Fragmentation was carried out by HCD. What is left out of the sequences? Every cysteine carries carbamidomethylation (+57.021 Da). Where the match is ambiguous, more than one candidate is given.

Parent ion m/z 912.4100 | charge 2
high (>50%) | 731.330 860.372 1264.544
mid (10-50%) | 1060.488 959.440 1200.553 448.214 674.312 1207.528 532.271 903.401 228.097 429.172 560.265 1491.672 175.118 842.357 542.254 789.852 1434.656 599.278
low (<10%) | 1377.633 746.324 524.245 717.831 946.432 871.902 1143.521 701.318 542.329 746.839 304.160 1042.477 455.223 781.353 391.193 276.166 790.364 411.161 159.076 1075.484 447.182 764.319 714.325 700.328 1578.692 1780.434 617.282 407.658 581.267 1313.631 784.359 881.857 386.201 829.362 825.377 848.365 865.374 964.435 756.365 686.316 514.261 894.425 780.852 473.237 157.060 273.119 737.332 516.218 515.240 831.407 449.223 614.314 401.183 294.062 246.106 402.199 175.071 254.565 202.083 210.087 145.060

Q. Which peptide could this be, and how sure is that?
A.
#1 SSASGGLGM(ox)TVEGPEGSER [secure, 99%]

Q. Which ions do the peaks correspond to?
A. internal SG = 145.060, b2-H2O = 157.060, internal SA = 159.076, b2 = 175.071, y1 = 175.118, internal SGG = 202.083, b3-H2O = 228.097, b3 = 246.106, internal ASGG = 273.119, y2 = 304.160, y3 = 391.193, b6-H2O = 429.172, b6 = 447.182, y4 = 448.214, a7 = 532.271, b7-H2O = 542.254, b7 = 560.265, b8-H2O = 599.278, b8 = 617.282, y6 = 674.312, b9-CH4SO = 700.328, y14++ = 717.831, y7 = 731.330, y15-H2O++ = 737.332, b9 = 764.319, y16-H2O++ = 780.852, y16-NH3++ = 781.353, y16++ = 789.852, y17++ = 825.377, y8-H2O = 842.357, y8 = 860.372, b10 = 865.374, p-H2O++ = 903.401, b11-H2O = 946.432, y9 = 959.440, b11 = 964.435, y10-H2O = 1042.477, y10 = 1060.488, b12-H2O = 1075.484, y11-CH4SO = 1143.521, y12-CH4SO = 1200.553, y11 = 1207.528, y12 = 1264.544, y13-CH4SO = 1313.631, y13 = 1377.633, y14 = 1434.656, y15 = 1491.672, y16 = 1578.692

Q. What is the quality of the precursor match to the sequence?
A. The m/z calculates to 912.4074, so the error is +2.8 ppm.

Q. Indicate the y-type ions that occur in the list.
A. y1, y2, y3, y4, y6, y7, y8, y9, y10, y11, y12, y13, y14, y15, y16 and y17.

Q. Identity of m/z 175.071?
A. The peak at m/z 175.071 is the ion b2, which here means the first 2 residues (SS), charge 1+.